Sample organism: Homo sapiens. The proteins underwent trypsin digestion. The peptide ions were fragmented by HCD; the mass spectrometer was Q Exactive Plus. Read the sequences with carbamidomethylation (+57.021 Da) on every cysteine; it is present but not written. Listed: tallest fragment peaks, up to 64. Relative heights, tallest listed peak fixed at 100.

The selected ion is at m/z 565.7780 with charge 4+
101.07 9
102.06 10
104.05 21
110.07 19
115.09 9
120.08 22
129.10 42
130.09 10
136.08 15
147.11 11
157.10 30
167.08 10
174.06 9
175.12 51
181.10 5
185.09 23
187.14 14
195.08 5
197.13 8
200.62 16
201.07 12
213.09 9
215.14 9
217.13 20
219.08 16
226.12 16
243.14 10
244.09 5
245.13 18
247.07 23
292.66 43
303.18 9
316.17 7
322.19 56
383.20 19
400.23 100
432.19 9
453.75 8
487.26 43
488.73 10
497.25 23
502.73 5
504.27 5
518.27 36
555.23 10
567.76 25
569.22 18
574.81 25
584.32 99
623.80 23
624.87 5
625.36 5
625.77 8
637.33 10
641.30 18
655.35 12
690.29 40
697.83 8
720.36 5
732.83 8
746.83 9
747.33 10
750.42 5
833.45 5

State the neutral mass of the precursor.
2259.083 Da, obtained as 4 × (m/z − 1.00728).

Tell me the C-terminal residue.
Arginine, i.e. R.

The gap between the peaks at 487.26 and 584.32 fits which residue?
The difference is 97.06, which corresponds to proline (P), residue mass 97.05.

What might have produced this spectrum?
MDPFAT(+79.97)KEHIEIIAPSPQR, probability 0.99

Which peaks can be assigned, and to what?
400.23 [y3], 584.32 [y5], 175.12 [y1], 292.66 [y5 2+], 487.26 [y4], 690.29 [b11 2+], 157.10 [PS-CO internal], 185.09 [PS internal], 247.07 [b2], 120.08 [immonium F], 104.05 [immonium M], 217.13 [PF-CO internal], 110.07 [immonium H], 383.20 [y3-NH3], 641.30 [b11-H3PO4 2+], 245.13 [PF internal], 569.22 [b9 2+], 200.62 [y3 2+], 226.12 [PQ internal], 219.08 [a2], 655.35 [y6], 747.33 [b12 2+ isotope], 167.08 [PS-H2O internal], 243.14 [IE internal], 102.06 [immonium E], 746.83 [b12 2+], 303.18 [y2], 213.09 [DP internal], 215.14 [IE-CO internal], 101.07 [immonium Q], 316.17 [PFA internal], 750.42 [y7-H2O]

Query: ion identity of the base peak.
The peak at m/z 400.23 is y3: the last 3 residues (PQR), charge 1+.

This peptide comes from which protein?
Eukaryotic translation initiation factor 2-alpha kinase 3 (EIF2AK3, Q9NZJ5), residues 700 to 718.